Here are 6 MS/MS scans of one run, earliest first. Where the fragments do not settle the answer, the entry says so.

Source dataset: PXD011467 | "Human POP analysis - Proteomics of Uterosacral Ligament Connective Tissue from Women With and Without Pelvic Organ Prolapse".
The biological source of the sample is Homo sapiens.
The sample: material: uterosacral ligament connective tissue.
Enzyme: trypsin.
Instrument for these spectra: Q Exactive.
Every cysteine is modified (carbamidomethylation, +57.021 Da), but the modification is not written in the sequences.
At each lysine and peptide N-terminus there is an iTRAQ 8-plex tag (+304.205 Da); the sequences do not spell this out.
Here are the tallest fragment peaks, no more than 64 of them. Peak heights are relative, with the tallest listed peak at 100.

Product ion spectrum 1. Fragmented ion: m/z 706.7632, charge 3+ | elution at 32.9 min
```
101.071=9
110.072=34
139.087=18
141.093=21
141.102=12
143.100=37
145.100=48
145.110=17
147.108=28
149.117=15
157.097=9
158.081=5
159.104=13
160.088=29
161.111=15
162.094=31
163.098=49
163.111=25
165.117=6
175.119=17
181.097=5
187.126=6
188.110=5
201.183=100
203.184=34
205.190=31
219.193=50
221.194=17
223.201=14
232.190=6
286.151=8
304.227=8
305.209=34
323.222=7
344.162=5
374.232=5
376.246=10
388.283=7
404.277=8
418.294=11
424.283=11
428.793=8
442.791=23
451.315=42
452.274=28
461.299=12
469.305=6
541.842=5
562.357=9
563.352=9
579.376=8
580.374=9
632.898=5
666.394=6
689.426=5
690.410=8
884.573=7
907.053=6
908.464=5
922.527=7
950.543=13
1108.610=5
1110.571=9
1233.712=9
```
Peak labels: 451.315 [y1], 579.376 [y2], 922.527 [y5], 1233.712 [y8], 452.274 [b1], 884.573 [b2], 442.791 [b2++], 541.842 [b4++], 562.357 [y2-NH3], 689.426 [y3-H2O], 690.410 [y3-NH3], 632.898 [b6-H2O++], 424.283 [a1], 101.071 [imm(Q)], 305.209 [cleaved tag], 580.374 [y2 iso1]
Putative peptide: FKPTLSQQQK via the M+1 peak 99%
Cleavages seen: 6 of 9 | Order taken from the database: P3-T4, S6-Q8

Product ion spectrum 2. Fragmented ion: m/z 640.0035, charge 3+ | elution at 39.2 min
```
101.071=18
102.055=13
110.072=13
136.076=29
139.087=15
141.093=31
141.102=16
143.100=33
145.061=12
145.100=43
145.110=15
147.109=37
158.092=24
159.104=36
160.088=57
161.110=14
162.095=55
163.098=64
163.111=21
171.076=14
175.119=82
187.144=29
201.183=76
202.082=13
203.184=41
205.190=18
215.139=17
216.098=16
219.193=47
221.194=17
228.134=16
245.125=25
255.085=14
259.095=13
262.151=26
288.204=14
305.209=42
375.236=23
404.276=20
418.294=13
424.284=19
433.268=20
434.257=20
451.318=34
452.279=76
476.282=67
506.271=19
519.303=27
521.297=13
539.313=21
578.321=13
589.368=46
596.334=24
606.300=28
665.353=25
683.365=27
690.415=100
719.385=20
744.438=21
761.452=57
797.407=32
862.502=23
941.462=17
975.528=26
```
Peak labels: 175.119 [y1], 262.151 [y2], 375.236 [y3], 476.282 [y4], 589.368 [y5], 690.415 [y6], 761.452 [y7], 862.502 [y8], 452.279 [b1], 539.313 [b2], 596.334 [b3], 683.365 [b4], 797.407 [b5], 941.462 [b7], 158.092 [y1-NH3], 245.125 [y2-NH3], 578.321 [b3-H2O], 665.353 [b4-H2O], 424.284 [a1]
Putative peptide: FSGSNSGNTATLTISR via the M+1 peak 99%
Cleavages seen: 14 of 15 | Order taken from the database: S6-G7

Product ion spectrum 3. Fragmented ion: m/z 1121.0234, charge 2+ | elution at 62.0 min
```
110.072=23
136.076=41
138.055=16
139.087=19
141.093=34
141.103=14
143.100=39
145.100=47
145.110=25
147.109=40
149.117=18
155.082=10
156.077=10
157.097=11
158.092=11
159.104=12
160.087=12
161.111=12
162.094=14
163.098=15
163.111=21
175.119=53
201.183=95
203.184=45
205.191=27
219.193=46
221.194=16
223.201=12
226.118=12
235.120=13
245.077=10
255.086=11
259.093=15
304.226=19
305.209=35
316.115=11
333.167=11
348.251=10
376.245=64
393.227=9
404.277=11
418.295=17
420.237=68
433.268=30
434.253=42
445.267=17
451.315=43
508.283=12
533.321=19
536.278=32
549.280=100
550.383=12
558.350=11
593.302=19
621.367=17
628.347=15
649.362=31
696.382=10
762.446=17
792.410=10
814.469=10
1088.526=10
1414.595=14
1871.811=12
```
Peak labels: 175.119 [y1], 393.227 [y3], 593.302 [y5], 376.245 [b1], 536.278 [b2], 649.362 [b3], 762.446 [b4], 158.092 [y1-NH3], 1414.595 [y13-CH4SO], 348.251 [a1], 508.283 [a2], 621.367 [a3], 1088.526 [parent-CH4SO++], 136.076 [imm(Y)]
Putative peptide: ACLISM(ox)GYNMGEAEFAR via the M+1 peak 70%; or ACLISMGYNM(ox)GEAEFAR via the M+1 peak 10%; or anything else 20%

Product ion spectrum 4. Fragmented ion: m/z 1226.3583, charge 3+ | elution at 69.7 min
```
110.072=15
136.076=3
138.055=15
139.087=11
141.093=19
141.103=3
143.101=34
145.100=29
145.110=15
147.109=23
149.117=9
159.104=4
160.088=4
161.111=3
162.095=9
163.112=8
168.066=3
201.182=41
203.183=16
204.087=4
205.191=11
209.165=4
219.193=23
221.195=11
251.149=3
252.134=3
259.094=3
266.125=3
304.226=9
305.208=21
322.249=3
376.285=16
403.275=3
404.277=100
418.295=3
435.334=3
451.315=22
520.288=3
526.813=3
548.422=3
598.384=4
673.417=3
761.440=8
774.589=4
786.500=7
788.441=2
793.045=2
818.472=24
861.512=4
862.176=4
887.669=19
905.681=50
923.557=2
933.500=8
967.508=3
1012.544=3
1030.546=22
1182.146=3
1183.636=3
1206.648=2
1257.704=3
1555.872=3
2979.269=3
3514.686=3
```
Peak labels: 451.315 [y1], 598.384 [y2], 761.440 [y3], 818.472 [y4], 933.500 [y5], 1030.546 [y6], 404.277 [b1], 673.417 [b4], 786.500 [b5], 923.557 [b6], 1555.872 [b11], 1257.704 [b17-H2O++], 376.285 [a1], 520.288 [internal PTAIH], 110.072 [imm(H)], 136.076 [imm(Y)]
Putative peptide: VPTAIHQLYLDSNKIETIPN(deam)GYFK via the M+2 peak 90%
Cleavages seen: 11 of 23 | From protein: Prolargin (PRELP, P51888) | Residues: 240-263 | Species: Homo sapiens | Order taken from the database: P2-A4, Q7-D11, S12-I18

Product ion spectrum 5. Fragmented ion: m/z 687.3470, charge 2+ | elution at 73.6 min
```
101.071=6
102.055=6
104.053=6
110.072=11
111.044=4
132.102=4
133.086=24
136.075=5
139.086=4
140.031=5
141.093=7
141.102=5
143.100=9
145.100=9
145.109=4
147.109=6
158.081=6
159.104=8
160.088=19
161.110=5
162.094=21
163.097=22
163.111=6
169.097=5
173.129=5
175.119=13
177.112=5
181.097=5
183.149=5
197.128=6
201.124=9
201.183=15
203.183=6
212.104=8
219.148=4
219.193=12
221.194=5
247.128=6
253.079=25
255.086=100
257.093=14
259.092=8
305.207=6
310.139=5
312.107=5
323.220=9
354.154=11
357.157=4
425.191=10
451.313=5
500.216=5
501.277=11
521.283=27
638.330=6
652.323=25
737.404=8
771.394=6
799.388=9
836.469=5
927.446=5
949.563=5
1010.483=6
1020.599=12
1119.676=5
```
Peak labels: 132.102 [y1], 247.128 [y2], 521.283 [b2], 652.323 [b3], 799.388 [b4], 927.446 [b5], 1010.483 [b6-H2O], 771.394 [a4], 101.071 [imm(Q)], 104.053 [imm(M)], 305.207 [cleaved tag]
Putative peptide: TDMFQTVDL 85%; or anything else 15%
Cleavages seen: 6 of 8 | From protein: Transgelin (TAGLN, Q01995) | Residues: 109-117 | Species: Homo sapiens | Order taken from the database: T1-D2, T6-V7

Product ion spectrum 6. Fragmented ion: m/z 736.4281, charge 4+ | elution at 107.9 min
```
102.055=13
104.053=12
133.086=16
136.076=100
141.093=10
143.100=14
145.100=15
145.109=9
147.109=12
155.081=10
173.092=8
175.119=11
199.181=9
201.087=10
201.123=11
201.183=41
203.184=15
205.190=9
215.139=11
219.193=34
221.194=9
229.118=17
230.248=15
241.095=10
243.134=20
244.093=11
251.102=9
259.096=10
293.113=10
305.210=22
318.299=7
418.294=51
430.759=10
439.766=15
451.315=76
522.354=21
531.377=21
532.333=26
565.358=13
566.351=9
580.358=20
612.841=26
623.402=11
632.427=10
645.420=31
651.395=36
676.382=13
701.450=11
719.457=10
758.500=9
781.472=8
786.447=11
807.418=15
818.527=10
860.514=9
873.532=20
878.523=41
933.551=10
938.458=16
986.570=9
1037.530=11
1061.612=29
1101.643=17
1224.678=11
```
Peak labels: 451.315 [y1], 522.354 [y2], 623.402 [y3], 781.472 [y5], 878.523 [y6], 439.766 [y6++], 418.294 [b1], 531.377 [b2], 632.427 [b3], 719.457 [b4], 818.527 [b5], 933.551 [b6], 1061.612 [b7], 1224.678 [b8], 860.514 [y6-H2O], 430.759 [y6-H2O++], 701.450 [b4-H2O], 102.055 [imm(E)], 136.076 [imm(Y)], 305.210 [cleaved tag]
Putative peptide: ILTSVDQYLELIGNSLPGTTAK via the M+1 peak 85%; or anything else 15%
Cleavages seen: 13 of 21 | From protein: Protein Niban 2 (NIBAN2, Q96TA1) | Residues: 124-145 | Species: Homo sapiens | Order taken from the database: L9-L16, G18-T19